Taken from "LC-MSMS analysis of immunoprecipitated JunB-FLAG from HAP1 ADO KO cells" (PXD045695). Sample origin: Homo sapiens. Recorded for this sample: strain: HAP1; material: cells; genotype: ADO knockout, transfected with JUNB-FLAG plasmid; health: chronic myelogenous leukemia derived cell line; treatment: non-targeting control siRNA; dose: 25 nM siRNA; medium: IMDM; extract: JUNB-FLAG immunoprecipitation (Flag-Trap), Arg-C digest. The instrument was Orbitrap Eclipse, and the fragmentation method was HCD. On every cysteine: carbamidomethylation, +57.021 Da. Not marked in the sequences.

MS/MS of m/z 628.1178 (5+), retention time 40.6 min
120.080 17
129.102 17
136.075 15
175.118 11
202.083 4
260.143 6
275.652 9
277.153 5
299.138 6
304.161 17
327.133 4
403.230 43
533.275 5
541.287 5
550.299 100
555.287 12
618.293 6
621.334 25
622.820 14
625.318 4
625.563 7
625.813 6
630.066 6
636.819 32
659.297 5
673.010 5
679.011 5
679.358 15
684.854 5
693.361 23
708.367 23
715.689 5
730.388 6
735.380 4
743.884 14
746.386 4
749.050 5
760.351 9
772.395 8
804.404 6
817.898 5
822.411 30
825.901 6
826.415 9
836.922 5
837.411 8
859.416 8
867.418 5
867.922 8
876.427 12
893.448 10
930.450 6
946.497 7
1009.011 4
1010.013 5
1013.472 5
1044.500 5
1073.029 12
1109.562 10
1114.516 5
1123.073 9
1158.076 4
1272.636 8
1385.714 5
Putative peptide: MKETQKSIYYITGESKEQVANSAFVER
Confidence: 0.98
Chemical formula: C137H218N36O46S
Precursor mass error: -0.7 ppm
Bond coverage: 20 of 26
Organism: Homo sapiens
Neutral mass: 3135.553 Da
Marked peaks: 120.080 F immonium | 136.075 Y immonium | 175.118 y(1) | 202.083 int. NS | 260.143 b(2) | 275.652 y(4)^2 | 277.153 int. IY | 299.138 int. YY-CO | 304.161 y(2) | 327.133 int. YY | 403.230 y(3) | 533.275 y(4)-NH3 | 550.299 y(4) | 555.287 b(9)^2 | 618.293 b(5) | 621.334 y(5) | 625.318 y(11)^2 | 636.819 b(10)^2 | 693.361 b(11)^2 | 708.367 y(6) | 715.689 b(18)^3 | 743.884 b(12)^2 | 746.386 b(6) | 772.395 b(13)^2 | 804.404 y(7)-H2O | 822.411 y(7) | 825.901 y(15)^2 | 836.922 b(14)^2 | 867.418 y(16)-H2O^2 | 867.922 y(16)-NH3^2 | 876.427 y(16)^2 | 893.448 y(8) | 946.497 b(8) | 1073.029 b(18)^2 | 1109.562 b(9) | 1158.076 b(20)^2 | 1272.636 b(10) | 1385.714 b(11)